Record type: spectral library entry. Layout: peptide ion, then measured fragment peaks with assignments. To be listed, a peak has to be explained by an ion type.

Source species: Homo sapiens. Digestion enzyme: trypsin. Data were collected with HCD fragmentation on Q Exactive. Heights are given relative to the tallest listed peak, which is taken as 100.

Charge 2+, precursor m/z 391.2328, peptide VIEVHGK
682.388 Th / 10 [y6]
569.304 Th / 19 [y5]
440.262 Th / 15 [y4]
366.177 Th / 19 [internal EVH]
348.166 Th / 12 [internal EVH-H2O]
341.193 Th / 59 [y3]
323.184 Th / 11 [y3-H2O]
243.134 Th / 9 [internal IE]
237.135 Th / 16 [internal VH]
213.160 Th / 15 [b2]
209.140 Th / 7 [internal VH-CO]
204.134 Th / 54 [y2]
195.088 Th / 32 [internal HG]
187.108 Th / 24 [y2-NH3]
186.124 Th / 11 [y2-H2O]
185.165 Th / 95 [a2]
147.113 Th / 14 [y1]
130.087 Th / 12 [y1-NH3]
129.102 Th / 27 [y1-H2O]
110.072 Th / 100 [imm(H)]
Confidence: almost certain, 99%